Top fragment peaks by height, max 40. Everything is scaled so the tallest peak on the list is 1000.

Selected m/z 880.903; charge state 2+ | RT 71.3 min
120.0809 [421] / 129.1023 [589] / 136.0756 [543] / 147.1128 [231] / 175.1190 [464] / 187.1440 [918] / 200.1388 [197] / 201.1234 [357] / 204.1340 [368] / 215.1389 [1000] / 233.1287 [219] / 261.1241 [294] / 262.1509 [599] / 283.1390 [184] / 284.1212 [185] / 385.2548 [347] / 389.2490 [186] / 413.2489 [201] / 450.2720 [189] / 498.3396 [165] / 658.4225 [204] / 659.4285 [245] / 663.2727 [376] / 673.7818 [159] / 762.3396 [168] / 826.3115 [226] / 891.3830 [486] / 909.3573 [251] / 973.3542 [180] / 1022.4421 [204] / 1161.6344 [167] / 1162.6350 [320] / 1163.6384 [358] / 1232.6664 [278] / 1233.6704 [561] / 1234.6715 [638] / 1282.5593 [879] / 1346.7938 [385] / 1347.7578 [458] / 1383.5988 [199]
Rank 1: TLVTPYLM(+15.99)MAC(+57.02)SDSR
Probability: 85%
Mods: oxidation on M8 and carbamidomethylation on C11
Chemical formula: C73H121N19O25S3
Bond coverage: 6 of 14
Organism: Treponema denticola
Neutral mass: 1759.791 Da
Explained peaks: 175.12 is y1 | 262.15 is y2 | 826.31 is y7 | 973.35 is y8 | 673.78 is y11^2 | 215.14 is b2 | 909.36 is y8-CH4SO | 1022.44 is y9-CH4SO | 1282.56 is y11-CH4SO | 1383.60 is y12-CH4SO | 187.14 is a2 | 136.08 is immonium Y

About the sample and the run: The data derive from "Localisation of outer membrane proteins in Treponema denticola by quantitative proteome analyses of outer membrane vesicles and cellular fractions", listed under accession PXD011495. The sample material stems from Treponema denticola ATCC 35405. Conditions of this sample: strain: ATCC 35405. Digestion enzyme: trypsin. Instrument used: Q Exactive.